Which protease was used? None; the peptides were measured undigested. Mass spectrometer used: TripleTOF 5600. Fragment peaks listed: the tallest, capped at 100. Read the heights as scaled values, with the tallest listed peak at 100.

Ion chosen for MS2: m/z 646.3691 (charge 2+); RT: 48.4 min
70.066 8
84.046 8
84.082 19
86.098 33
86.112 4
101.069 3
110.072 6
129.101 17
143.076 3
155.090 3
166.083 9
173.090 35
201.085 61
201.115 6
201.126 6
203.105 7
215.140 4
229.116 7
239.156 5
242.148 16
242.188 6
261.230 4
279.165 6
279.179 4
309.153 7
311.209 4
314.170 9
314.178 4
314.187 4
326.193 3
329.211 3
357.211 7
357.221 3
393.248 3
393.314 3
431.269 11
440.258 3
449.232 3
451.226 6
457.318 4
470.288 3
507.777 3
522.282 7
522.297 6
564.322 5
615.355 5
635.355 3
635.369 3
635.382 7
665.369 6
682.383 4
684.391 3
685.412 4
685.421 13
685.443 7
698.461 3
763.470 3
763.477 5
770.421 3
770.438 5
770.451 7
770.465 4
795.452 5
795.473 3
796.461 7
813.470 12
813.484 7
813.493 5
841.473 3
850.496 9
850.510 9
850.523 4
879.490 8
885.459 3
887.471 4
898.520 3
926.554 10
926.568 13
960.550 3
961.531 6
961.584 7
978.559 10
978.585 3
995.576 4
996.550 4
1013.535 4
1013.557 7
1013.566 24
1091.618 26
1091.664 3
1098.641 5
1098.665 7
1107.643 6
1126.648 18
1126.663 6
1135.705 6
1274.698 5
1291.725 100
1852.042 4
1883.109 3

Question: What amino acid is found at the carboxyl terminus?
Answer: Residue: phenylalanine (F).

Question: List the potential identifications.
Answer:
- AELQSKLKDLF [confident, 99%]

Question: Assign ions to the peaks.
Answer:
84.08: imm(K-NH3)
86.10: imm(L/I)
166.08: y1
173.09: a2
201.09: b2
279.17: y2
314.17: b3
357.21: int. LKD
522.30: y4
635.38: y5
763.47: y6
770.44: b7
850.51: y7
898.52: b8
960.55: y8-H2O
961.53: y8-NH3
978.56: y8
996.55: b9-NH3
1013.57: b9
1091.66: y9
1126.65: b10
1291.73: precursor

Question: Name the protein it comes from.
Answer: Kinetochore protein NDC80 homolog (NDC80, O14777), residues 248 to 258.

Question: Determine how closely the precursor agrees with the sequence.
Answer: Against the calculated m/z of 646.3665, the error is +4.1 ppm.

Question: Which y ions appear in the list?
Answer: y1, y2, y4, y5, y6, y7, y8 and y9.